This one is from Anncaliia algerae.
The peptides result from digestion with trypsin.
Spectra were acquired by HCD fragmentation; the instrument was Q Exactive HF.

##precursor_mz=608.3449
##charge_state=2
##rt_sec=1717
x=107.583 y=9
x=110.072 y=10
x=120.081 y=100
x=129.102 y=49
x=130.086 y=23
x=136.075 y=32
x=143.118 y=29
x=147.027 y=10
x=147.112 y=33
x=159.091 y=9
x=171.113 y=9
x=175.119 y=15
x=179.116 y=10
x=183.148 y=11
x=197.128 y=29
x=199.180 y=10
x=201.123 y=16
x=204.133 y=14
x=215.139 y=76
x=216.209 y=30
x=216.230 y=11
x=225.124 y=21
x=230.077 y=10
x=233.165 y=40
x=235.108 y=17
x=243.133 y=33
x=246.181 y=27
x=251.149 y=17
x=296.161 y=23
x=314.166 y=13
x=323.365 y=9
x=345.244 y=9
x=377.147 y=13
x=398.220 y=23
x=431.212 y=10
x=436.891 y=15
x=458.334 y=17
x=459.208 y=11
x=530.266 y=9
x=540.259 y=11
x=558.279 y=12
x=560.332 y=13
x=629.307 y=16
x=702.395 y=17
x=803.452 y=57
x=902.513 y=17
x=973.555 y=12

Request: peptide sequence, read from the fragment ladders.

Precursor: m/z 608.3449; charge: 2+; neutral mass: 1214.675 Da.

From the C-terminus, the y series, with water plus one proton (19.018) as its origin:
y1 147.112: +128.094 = K
y2 246.181: +99.069 = V
y3 345.244: +99.063 = V
y4 458.334: +113.090 = L/I
y6 702.395: +244.061 = a gap consistent with D + E
y7 803.452: +101.057 = T
y8 902.513: +99.061 = V
y9 973.555: +71.042 = A
The whole peptide (MH+) lies 242.13 above the last y ion, matching a gap consistent with E + L/I, or K + N

The b-ion series, read from the N-terminus, with a start of 1.007 (one proton):
b2 243.133: +242.126 = a gap consistent with E + L/I, or K + N
b3 314.166: +71.033 = A

From these steps alone: [242.126 Da]AVT[244.061 Da]LVVK. Read L as L or I.

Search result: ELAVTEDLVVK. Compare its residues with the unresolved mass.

Gap 242.126 -> EL (242.127)
Gap 244.061 -> ED (244.070)
Peptide mass: 1214.676 Da (calculated).

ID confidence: 99%
Fragment ions: {"y1 +K": 147.112, "y2 +V": 246.181, "y3 +V": 345.244, "y4 +L": 458.334, "y6 +ED": 702.395, "y7 +T": 803.452, "y8 +V": 902.513, "y9 +A": 973.555, "b2 +EL": 243.133, "b3 +A": 314.166, "y1-H2O": 129.102, "y1-NH3": 130.086, "b2-H2O": 225.124, "b3-H2O": 296.161, "a2": 215.139, "internal TEDL": 459.208}